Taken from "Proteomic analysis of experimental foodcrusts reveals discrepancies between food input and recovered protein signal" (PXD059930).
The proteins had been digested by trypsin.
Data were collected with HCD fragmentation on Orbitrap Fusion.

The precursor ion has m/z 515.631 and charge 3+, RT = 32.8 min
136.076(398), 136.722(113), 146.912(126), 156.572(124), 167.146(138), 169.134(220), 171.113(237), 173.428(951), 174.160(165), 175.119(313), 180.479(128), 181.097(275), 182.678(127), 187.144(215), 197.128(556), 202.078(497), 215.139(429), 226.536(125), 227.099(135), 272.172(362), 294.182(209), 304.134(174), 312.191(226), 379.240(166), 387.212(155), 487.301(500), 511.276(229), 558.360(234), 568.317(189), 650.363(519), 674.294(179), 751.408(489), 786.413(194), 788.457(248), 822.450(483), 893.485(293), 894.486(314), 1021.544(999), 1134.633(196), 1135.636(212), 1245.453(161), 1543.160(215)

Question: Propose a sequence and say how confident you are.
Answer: VPTLIGAAATYSKPR - firm

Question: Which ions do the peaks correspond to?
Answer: 136.076 immonium Y; 169.134 a2; 171.113 internal IG; 175.119 y1; 187.144 internal TL-CO; 197.128 b2; 215.139 internal TL; 272.172 y2; 294.182 internal PTL-H2O; 312.191 internal PTL; 487.301 y4; 511.276 y10 2+; 650.363 y5; 751.408 y6; 822.450 y7; 893.485 y8; 894.486 y8 M+1; 1021.544 y10; 1134.633 y11; 1135.636 y11 M+1

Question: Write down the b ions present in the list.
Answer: b2.

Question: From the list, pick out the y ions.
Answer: y1, y2, y4, y5, y6, y7, y8, y10 and y11.

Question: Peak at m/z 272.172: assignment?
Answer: m/z 272.172 corresponds to y2, i.e. the last 2 residues (PR), charge 1+.

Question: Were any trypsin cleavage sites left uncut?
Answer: No.